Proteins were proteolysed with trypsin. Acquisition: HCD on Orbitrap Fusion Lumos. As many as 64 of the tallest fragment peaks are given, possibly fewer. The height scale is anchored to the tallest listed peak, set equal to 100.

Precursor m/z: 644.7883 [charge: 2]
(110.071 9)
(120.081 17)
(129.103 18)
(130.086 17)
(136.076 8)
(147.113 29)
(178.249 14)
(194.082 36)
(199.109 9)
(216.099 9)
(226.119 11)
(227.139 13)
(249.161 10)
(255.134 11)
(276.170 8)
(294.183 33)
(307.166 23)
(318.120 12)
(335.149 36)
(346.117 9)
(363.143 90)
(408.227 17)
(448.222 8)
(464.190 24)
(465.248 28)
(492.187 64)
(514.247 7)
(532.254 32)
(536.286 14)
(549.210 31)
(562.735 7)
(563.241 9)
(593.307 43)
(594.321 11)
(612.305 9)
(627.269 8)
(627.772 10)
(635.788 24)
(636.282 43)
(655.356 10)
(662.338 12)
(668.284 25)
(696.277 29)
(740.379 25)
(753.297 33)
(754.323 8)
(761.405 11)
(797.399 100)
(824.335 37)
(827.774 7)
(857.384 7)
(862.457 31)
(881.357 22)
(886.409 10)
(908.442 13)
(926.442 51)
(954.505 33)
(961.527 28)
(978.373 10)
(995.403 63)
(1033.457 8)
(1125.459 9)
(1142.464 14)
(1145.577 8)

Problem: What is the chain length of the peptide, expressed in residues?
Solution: 12 residues.

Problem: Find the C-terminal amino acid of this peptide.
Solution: Residue: lysine (K).

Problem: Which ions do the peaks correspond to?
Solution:
* 147.113 = y(1)
* 294.183 = y(2)
* 408.227 = y(3)
* 465.248 = y(4)
* 536.286 = y(5)
* 593.307 = y(6)
* 740.379 = y(7)
* 797.399 = y(8)
* 926.442 = y(9)
* 532.254 = y(10)++
* 363.143 = b(3)
* 492.187 = b(4)
* 549.210 = b(5)
* 696.277 = b(6)
* 753.297 = b(7)
* 824.335 = b(8)
* 881.357 = b(9)
* 995.403 = b(10)
* 1142.464 = b(11)
* 129.103 = y(1)-H2O
* 130.086 = y(1)-NH3
* 276.170 = y(2)-H2O
* 448.222 = y(4)-NH3
* 346.117 = b(3)-NH3
* 978.373 = b(10)-NH3
* 562.735 = b(11)-H2O++
* 335.149 = a(3)
* 464.190 = a(4)
* 668.284 = a(6)
* 635.788 = precursor-H2O++
* 636.282 = precursor-NH3++
* 110.071 = imm H
* 120.081 = imm F
* 563.241 = b(11)-H2O++ isotope

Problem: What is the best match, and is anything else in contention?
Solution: (-17.03)-QNHEGFGAGNFK [99%]